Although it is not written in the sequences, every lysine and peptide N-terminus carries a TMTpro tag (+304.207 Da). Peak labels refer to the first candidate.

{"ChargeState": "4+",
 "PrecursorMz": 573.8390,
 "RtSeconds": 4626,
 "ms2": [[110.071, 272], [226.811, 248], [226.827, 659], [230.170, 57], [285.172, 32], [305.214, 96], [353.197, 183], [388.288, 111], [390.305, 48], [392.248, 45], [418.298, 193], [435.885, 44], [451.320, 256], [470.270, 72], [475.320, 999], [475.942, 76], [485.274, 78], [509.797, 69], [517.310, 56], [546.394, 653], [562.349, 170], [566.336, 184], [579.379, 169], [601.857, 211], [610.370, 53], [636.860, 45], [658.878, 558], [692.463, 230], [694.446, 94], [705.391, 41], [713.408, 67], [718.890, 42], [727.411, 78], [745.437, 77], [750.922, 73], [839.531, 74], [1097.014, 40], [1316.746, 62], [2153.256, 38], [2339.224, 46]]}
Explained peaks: y1 (451.320); y2 (579.379); y3 (692.463); y4 (839.531); b3 (705.391); b3++ (353.197); b6++ (509.797); b7++ (566.336); b8++ (601.857); b9 (1316.746); b9++ (658.878); b10++ (727.411); b10+++ (485.274); y2-NH3 (562.349); b10-NH3++ (718.890); immonium H (110.071); intact tag (305.214)
Rank 1: REDISLLANHFLQK
Confidence in the match: almost certain
Modified residues: only the fixed ones
Error: +1.0 ppm
Share of listed intensity explained: 42%
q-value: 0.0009
Measured neutral mass: 2291.327 Da
Residues whose order the peaks leave open: R1-D3, I4-L6

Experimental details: The digestion used trypsin. The experiment used Orbitrap Fusion Lumos as its mass spectrometer.